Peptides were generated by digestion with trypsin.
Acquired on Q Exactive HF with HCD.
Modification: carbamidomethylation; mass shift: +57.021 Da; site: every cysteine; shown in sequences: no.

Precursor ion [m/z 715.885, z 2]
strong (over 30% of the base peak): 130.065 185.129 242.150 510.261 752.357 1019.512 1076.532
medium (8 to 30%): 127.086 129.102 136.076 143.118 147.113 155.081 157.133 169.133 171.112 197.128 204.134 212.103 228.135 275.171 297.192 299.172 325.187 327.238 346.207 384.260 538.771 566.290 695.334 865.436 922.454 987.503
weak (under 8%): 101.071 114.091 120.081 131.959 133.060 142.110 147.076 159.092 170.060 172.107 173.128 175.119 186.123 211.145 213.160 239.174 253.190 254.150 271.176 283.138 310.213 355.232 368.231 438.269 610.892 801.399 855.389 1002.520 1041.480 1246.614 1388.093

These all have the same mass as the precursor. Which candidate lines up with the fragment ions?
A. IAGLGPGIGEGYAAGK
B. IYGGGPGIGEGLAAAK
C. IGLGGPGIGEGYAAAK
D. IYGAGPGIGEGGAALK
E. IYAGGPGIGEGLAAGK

Chosen: A (IAGLGPGIGEGYAAGK). The matched b and y ions number 16 for A, 1 for B, 2 for C, 1 for D and 4 for E.

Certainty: confident
Fragment assignments:
y(1)+ +K	147.11
y(2)+ +G	204.13
y(3)+ +A	275.17
y(4)+ +A	346.21
y(6)+ +GY	566.29
y(7)+ +E	695.33
y(8)+ +G	752.36
y(9)+ +I	865.44
y(10)+ +G	922.45
y(11)+ +P	1019.51
y(11)++	510.26
y(12)+ +G	1076.53
y(12)++	538.77
b(2)+ +IA	185.13
b(3)+ +G	242.15
b(4)+ +L	355.23
y(1)-H2O+	129.10
y(2)-H2O+	186.12
a(2)+	157.13
a(4)+	327.24
int(GP-CO)	127.09
int(GL-CO)	143.12
int(GP)	155.08
int(GL)	171.11
int(GPG)	212.10
int(GLG)	228.14
int(AGLG)	299.17
int(GLGP)	325.19
imm(Y)	136.08